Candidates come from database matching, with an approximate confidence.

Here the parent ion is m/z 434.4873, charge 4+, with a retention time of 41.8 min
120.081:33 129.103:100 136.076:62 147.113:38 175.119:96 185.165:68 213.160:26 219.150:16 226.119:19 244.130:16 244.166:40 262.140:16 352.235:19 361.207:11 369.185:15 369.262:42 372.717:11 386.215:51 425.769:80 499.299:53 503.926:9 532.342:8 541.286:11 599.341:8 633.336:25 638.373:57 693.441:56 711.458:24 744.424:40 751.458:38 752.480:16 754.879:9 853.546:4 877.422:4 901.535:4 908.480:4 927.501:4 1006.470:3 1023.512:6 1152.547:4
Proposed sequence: ILDKLEDYQQKVDK (near certain, 99%)
Error: +0.1 ppm | Backbone bonds with an ion: 8 of 13 | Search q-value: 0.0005 | Organism: Mus musculus | Precursor neutral mass: 1733.920 Da | Residues the ladder does not order: D3-L5, Y8-K11
Peak annotations:
y1-H2O+: 129.103
Y immonium: 136.076
y1+: 147.113
y2+: 262.140
y2-H2O+: 244.130
y13+++: 541.286
y3+: 361.207
y12++: 754.879
y5-H2O+: 599.341
y8+: 1023.512
y7+: 908.480
y9+: 1152.547
y8-NH3+: 1006.470

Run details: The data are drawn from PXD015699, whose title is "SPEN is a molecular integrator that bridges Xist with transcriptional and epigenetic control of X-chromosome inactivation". The material is from Mus musculus. The sample: material: nuclear extract; extract: GFP-trap immunoprecipitate. The digesting enzyme was trypsin. MS instrument: Q Exactive HF-X | fragmentation: HCD.